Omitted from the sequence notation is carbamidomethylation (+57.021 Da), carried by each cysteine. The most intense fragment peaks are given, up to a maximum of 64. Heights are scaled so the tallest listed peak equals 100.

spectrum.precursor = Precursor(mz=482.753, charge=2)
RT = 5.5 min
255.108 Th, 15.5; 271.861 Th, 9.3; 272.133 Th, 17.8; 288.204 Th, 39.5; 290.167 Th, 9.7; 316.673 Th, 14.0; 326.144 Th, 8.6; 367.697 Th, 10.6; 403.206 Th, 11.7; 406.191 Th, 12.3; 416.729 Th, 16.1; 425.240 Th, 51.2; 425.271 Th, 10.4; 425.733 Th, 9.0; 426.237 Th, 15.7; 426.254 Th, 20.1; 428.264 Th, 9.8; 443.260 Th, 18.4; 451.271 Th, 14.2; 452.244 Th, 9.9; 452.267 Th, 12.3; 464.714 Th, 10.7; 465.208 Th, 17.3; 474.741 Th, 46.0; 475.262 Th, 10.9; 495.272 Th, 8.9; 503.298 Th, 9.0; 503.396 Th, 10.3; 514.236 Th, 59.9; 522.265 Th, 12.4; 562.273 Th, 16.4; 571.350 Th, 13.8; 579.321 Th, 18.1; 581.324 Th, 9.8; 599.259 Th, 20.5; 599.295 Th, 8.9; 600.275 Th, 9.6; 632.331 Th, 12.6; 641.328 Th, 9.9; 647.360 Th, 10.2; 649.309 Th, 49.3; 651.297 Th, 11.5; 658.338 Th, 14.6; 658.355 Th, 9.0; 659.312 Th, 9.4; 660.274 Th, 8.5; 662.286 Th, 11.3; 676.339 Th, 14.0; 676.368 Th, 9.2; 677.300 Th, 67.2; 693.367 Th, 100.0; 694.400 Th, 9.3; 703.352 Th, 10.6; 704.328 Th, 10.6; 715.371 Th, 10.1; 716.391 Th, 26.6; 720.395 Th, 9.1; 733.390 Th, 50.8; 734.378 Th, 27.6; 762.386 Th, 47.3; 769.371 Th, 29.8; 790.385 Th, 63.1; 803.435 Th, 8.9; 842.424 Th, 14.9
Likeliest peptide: DRNQYIR
Probability: 0.98
Mods: none; Calculated mass: 963.4886 Da; Cleavages seen: 6 of 6; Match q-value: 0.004; Observed mass: 963.491 Da
Identified fragments:
288.204,y2
451.271,y3
579.321,y4
290.167,y4^2
693.367,y5
425.240,y6^2
272.133,b2
514.236,b4
677.300,b5
790.385,b6
676.339,y5-NH3
416.729,y6-NH3^2
255.108,b2-NH3
660.274,b5-NH3
649.309,a5
762.386,a6
562.273,int RNQY

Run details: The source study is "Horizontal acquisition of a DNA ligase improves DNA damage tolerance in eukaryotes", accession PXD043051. The sample derives from Adineta vaga. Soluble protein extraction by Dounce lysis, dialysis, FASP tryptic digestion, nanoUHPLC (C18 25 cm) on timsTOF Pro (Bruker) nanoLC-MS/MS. Sample details: material: whole animal soluble protein extract. Proteins were cut into peptides with trypsin. Analysis was carried out on timsTOF Pro.